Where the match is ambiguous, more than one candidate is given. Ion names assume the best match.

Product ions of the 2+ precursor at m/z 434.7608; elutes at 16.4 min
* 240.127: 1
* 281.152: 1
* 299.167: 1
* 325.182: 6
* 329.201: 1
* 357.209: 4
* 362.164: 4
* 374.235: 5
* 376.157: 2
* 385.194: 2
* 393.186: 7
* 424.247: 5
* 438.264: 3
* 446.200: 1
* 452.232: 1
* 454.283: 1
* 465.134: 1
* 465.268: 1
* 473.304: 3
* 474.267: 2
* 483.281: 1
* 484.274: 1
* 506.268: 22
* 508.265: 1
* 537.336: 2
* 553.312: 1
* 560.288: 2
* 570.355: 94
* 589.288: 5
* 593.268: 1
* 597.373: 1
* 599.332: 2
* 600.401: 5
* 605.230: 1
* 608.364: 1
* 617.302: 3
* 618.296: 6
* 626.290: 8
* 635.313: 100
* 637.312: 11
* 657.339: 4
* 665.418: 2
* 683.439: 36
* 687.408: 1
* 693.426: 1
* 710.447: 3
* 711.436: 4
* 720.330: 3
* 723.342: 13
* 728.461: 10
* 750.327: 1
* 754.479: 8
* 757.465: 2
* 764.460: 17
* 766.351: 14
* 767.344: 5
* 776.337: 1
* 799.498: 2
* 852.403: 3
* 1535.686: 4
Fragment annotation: y3 +QVK at 374.235; y4 +V at 473.304; y5 +P at 570.355; y6 +L at 683.439; y7 +A at 754.479; b3 +NAL at 299.167; y3-NH3 at 357.209; int PVQ at 325.182; int LPVQ at 438.264
First choice: NALPVQVK (prob. 99%)
PTMs: none
Chemical formula: C39H69N11O11
Calculated mass: 867.5178 Da
Matched intensity: 35%
Backbone bonds with an ion: 5 of 7
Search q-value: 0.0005
From protein: DEAD/DEAH box helicase (PDIGIT_LOCUS3106, A0A9W4U756)
Residues: 1737-1744
Observed mass: 867.507 Da

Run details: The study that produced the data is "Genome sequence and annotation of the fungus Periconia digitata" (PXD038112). The sample originates from Periconia digitata. Proteomic data were generated to support genome annotation of the fungus Periconia digitata, grown in several liquid media. Mycelium proteins were extracted sequentially with different buffers and analysed by LC-MS/MS. Conditions of this sample: strain: Y3 (CNCM I-4278); material: mycelium. Digestion enzyme: trypsin. What were the spectra measured on? timsTOF Pro.